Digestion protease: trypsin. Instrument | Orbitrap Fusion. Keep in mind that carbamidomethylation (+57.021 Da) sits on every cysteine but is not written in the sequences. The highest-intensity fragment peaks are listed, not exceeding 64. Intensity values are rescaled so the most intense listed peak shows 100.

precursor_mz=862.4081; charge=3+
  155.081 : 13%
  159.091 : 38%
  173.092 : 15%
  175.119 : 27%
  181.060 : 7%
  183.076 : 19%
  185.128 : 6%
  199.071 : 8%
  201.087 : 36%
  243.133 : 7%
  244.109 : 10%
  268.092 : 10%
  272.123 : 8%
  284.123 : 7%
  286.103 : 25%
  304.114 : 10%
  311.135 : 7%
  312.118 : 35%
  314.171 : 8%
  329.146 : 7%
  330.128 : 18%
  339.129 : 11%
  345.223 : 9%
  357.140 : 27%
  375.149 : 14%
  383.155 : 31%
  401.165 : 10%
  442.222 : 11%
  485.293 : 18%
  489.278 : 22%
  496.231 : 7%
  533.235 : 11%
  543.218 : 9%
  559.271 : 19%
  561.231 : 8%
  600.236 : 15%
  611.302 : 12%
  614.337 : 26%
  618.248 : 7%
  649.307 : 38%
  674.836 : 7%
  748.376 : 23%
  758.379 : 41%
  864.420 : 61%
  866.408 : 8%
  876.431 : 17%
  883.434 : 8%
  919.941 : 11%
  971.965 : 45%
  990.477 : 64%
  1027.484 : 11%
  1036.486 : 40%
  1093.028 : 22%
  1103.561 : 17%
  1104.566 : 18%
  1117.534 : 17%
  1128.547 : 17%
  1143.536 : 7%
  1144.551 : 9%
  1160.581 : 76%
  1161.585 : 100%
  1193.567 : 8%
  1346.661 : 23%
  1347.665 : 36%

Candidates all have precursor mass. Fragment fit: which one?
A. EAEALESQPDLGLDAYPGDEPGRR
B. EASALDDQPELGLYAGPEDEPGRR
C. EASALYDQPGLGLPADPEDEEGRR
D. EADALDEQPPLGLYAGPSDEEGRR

Option A, EAEALESQPDLGLDAYPGDEPGRR. Count of matched b and y ions: 16 for A, 4 for B, 2 for C and 2 for D.

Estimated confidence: secure
Fragment assignments:
  155.081 int(PG)
  173.092 a2
  175.119 y1
  183.076 b2-H2O
  185.128 int(AL)
  201.087 b2
  243.133 int(LE)
  272.123 int(AEA)
  284.123 int(EPG)
  312.118 b3-H2O
  314.171 int(EAL)
  330.128 b3
  383.155 b4-H2O
  401.165 b4
  442.222 y8^2+
  485.293 y4
  559.271 y10^2+
  611.302 int(PDLGLD)
  614.337 y5
  758.379 y14^2+
  864.420 y16^2+
  866.408 y8-NH3
  883.434 y8
  919.941 y17-NH3^2+
  971.965 y18^2+
  1027.484 y19-H2O^2+
  1036.486 y19^2+
  1093.028 y20^2+
  1117.534 y10
  1128.547 y21^2+
Likely also present: ESSAWGINQVCGSGLR, charge 2, m/z 860.91; its peaks: b3 304.114, y3 345.223, b4 375.149, y5 489.278, b5 561.231, b6 618.248, y6 649.307, y7 748.376, y8 876.431, y9 990.477, y10 1103.561, y11 1160.581, y12 1346.661